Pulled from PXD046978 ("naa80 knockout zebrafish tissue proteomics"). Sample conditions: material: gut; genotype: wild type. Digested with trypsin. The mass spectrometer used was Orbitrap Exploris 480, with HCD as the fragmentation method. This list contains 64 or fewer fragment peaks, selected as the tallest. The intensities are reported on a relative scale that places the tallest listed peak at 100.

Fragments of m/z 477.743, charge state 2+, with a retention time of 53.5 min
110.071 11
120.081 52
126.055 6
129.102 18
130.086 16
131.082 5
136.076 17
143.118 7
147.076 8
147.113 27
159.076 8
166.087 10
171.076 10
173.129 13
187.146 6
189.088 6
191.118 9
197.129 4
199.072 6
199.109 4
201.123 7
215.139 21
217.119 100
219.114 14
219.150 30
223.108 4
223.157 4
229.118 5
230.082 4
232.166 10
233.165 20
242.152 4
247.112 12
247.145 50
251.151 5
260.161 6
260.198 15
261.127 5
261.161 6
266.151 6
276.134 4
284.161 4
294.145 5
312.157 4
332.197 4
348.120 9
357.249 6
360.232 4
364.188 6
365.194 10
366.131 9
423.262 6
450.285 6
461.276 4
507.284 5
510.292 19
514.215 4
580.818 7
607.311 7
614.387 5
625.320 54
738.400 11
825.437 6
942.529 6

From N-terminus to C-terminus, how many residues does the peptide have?
It contains 8 residues.

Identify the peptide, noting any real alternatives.
ESIDSYIK
Conf.: confident

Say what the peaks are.
147.113 (y1), 260.198 (y2), 423.262 (y3), 510.292 (y4), 625.320 (y5), 738.400 (y6), 825.437 (y7), 129.102 (y1-H2O), 130.086 (y1-NH3), 607.311 (y5-H2O), 199.072 (b2-H2O), 312.157 (b3-H2O), 514.215 (b5-H2O), 189.088 (a2), 348.120 (DSY-H2O internal), 364.188 (SYI internal), 366.131 (DSY internal), 136.076 (imm. Y)

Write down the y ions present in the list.
y1, y2, y3, y4, y5, y6 and y7.